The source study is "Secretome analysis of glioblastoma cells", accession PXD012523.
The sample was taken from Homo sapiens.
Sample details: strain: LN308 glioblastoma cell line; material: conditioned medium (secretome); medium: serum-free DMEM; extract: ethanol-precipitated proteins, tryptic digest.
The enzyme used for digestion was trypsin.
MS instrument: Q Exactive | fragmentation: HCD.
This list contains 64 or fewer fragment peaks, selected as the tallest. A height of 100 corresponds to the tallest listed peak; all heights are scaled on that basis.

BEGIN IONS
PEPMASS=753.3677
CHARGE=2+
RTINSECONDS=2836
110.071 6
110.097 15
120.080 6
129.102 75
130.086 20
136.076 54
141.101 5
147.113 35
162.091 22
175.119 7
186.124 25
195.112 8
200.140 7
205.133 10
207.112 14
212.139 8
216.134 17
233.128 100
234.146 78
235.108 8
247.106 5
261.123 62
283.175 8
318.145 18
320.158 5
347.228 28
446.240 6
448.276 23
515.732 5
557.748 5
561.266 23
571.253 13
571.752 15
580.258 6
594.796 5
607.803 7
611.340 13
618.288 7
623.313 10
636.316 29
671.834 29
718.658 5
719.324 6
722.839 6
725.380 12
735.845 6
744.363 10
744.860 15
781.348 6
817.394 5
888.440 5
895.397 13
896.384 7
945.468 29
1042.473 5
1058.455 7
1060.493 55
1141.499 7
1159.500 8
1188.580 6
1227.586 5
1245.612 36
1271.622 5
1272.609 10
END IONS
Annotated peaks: nothing assigned
Candidate peptides: no reliable match
Precursor neutral mass: 1504.721 Da